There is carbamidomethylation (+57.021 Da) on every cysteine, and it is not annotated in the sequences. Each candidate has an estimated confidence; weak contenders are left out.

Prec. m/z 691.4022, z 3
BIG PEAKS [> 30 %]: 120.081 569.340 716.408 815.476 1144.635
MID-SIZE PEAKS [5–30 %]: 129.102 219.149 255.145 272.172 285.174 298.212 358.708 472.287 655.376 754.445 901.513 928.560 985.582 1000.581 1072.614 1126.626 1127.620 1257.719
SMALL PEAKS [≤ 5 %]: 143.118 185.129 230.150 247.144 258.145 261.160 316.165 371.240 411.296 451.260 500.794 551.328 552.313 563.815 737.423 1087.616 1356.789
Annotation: 120.081 [F immonium] | 219.149 [int. VF-CO] | 247.144 [int. VF] | 255.145 [y2-NH3] | 258.145 [int. SGI] | 272.172 [y2] | 285.174 [y5^2] | 358.708 [y6^2] | 371.240 [y3] | 451.260 [b8^2] | 472.287 [y4] | 500.794 [b9^2] | 551.328 [y5-H2O] | 552.313 [y5-NH3] | 563.815 [b11-H2O^2] | 569.340 [y5] | 655.376 [b6] | 716.408 [y6] | 737.423 [b7-NH3] | 754.445 [b7] | 815.476 [y7] | 901.513 [b8] | 928.560 [y8] | 985.582 [y9] | 1000.581 [b9] | 1072.614 [y10] | 1087.616 [b10] | 1126.626 [b11-H2O] | 1127.620 [b11-H2O iso1] | 1144.635 [b11] | 1257.719 [b12] | 1356.789 [b13]
Likeliest peptide: KLLENGVFVSGIVFPTVPR [near certain]
PTMs: none
Theoretical neutral mass: 2071.1830 Da
Mass error: +0.9 ppm
Matched intensity: 93%
Bond coverage: 12 of 18
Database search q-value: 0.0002
Observed mass: 2071.185 Da
Stretches of unproven order: K1-G6, P18-R19

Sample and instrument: Digestion: trypsin. These are HCD spectra acquired on Orbitrap Exploris 480.